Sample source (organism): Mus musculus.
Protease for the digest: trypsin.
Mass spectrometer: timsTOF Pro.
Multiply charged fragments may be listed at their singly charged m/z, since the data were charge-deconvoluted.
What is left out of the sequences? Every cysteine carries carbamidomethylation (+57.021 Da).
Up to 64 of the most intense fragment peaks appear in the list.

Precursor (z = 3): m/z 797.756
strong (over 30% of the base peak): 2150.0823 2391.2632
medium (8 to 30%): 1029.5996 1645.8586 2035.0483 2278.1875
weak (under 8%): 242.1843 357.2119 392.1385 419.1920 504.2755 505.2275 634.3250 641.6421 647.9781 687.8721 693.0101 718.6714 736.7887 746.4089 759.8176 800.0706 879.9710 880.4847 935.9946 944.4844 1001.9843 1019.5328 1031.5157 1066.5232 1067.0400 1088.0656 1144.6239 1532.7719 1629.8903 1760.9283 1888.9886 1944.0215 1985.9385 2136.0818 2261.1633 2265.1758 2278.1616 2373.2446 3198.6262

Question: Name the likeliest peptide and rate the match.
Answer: LKDFELLCLDDTRKPVTEAK 99%

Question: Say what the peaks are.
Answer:
- 242.18: b2
- 357.21: b3
- 504.28: b4
- 505.23: internal-DFEL
- 746.41: b6
- 879.97: y15^2+
- 935.99: y16-NH3^2+
- 944.48: y16^2+
- 1019.53: b8
- 1029.60: y9
- 1066.52: y18-H2O^2+
- 1067.04: y18-NH3^2+
- 1144.62: y10
- 1532.77: y13
- 1645.86: y14
- 1944.02: b16
- 2035.05: y17
- 2150.08: y18
- 2261.16: y19-NH3
- 2278.19: y19
- 2391.26: precursor

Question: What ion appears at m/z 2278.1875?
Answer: The peak at m/z 2278.1875 is y19: the last 19 residues (KDFELLCLDDTRKPVTEAK), charge 1+.

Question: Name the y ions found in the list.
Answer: y9, y10, y13, y14, y15, y16, y17, y18 and y19.

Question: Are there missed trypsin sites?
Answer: Yes, 2; the enzyme did not cut after K2 and R13.

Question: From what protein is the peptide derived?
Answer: Lactotransferrin (Ltf, P08071), residues 584 to 603.